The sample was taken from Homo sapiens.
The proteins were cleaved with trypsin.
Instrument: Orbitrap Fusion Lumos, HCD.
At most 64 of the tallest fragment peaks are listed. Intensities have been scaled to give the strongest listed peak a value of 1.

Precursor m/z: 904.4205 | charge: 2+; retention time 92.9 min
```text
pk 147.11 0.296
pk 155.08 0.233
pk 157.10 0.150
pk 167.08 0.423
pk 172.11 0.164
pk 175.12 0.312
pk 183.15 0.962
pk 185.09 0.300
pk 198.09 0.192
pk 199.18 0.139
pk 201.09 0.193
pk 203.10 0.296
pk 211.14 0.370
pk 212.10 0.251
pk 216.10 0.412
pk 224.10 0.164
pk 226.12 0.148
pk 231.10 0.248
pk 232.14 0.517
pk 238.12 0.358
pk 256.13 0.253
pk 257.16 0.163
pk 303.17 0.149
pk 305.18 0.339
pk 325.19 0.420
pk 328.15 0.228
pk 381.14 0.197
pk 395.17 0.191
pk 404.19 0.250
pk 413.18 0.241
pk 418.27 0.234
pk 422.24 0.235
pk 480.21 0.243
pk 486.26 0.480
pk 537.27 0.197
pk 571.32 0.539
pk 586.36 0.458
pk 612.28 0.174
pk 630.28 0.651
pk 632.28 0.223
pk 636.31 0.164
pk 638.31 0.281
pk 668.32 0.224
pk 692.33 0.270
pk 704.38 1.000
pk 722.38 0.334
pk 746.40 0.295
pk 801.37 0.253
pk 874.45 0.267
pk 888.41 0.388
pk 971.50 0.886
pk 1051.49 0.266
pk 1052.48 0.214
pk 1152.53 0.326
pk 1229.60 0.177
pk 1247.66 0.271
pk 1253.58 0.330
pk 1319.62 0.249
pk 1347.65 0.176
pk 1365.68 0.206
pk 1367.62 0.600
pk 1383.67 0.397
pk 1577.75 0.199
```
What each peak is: 147.11 = y1, 422.24 = y3, 537.27 = y4, 638.31 = y5, 801.37 = y6, 888.41 = y7, 1051.49 = y8, 1152.53 = y9, 1253.58 = y10, 1367.62 = y11, 1577.75 = y13, 231.10 = b2, 328.15 = b3, 257.16 = y2-18, 203.10 = a2, 325.19 = int. PIN, 480.21 = int. NTTY
Top candidate: TEPINTTYSYTDFQK (prob. 99%)
Modified residues: none
Formula: C81H118N18O29
Theoretical neutral mass: 1806.8312 Da
Error: -2.6 ppm
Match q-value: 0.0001
Protein match: DDB1- and CUL4-associated factor 16 (DCAF16, Q9NXF7)
Location: 192-206
Organism: Homo sapiens
Observed mass: 1806.826 Da
Stretches of unproven order: T1-E2, F13-Q14